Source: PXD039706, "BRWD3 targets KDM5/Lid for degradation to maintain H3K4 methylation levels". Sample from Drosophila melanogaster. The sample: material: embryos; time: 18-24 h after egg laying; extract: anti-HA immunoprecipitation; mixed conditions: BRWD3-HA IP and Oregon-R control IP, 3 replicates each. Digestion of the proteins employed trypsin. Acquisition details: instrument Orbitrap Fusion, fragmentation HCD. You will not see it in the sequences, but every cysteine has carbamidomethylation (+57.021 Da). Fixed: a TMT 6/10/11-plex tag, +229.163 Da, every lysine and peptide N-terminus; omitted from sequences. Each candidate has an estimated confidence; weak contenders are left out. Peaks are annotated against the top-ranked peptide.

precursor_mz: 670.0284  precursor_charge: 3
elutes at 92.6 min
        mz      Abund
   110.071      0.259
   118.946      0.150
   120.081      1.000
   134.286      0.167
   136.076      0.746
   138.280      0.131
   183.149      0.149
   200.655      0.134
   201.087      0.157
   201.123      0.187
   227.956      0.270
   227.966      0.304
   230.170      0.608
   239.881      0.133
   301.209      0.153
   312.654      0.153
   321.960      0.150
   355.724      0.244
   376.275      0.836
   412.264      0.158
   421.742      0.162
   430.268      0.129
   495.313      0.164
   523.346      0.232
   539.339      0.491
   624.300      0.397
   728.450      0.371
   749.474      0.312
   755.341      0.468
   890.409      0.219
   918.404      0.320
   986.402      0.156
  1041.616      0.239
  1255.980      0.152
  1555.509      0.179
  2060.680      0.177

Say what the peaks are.
376.275 (y1) | 539.339 (y2) | 749.474 (y4) | 624.300 (b3) | 755.341 (b4) | 918.404 (b5) | 890.409 (a5) | 120.081 (Imm-F) | 136.076 (Imm-Y) | 230.170 (whole tag)

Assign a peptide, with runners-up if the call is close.
SFCMYILDPIYK, secure

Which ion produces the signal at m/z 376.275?
m/z 376.275 represents y1, namely the last residue (K), charge 1+.

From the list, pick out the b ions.
b3, b4 and b5.

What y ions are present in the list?
y1, y2 and y4.

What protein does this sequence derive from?
Eukaryotic translation elongation factor 2 (eEF2, P13060), residues 274 to 285.